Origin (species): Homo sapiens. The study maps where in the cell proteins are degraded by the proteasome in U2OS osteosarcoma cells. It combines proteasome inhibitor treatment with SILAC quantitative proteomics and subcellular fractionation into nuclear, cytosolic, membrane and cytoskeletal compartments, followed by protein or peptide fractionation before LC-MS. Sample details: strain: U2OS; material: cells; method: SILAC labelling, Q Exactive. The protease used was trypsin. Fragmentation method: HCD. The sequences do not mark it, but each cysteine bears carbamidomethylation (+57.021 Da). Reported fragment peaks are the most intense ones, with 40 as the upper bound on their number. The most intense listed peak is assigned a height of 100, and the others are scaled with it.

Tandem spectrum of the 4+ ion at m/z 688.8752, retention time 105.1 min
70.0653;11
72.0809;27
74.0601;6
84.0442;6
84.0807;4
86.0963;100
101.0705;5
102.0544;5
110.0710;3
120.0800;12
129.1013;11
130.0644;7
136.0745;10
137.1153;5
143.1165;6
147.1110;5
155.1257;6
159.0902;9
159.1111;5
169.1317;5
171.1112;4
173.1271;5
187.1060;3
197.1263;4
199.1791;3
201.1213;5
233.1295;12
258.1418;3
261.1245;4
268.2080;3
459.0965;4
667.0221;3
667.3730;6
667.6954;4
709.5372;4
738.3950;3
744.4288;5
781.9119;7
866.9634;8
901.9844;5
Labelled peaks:
- 738.3950: y13^2+
- 866.9634: y16^2+
- 781.9119: b15^2+
- 143.1165: internal IG-28
- 159.1111: internal SV-28
- 171.1112: internal IG
- 173.1271: internal LS-28
- 187.1060: internal SV
- 201.1213: internal LS
- 233.1295: internal IM(ox)-28
- 261.1245: internal IM(ox)
- 72.0809: V immonium
- 74.0601: T immonium
- 84.0442: E-18 immonium
- 84.0807: K-17 immonium
- 86.0963: L/I immonium
- 102.0544: E immonium
- 136.0745: Y immonium
- 159.0902: W immonium
Leading candidate: LKGYTSWAIGLSVADLAESIM(ox)KNLR [0.60]
Observed mass: 2751.472 Da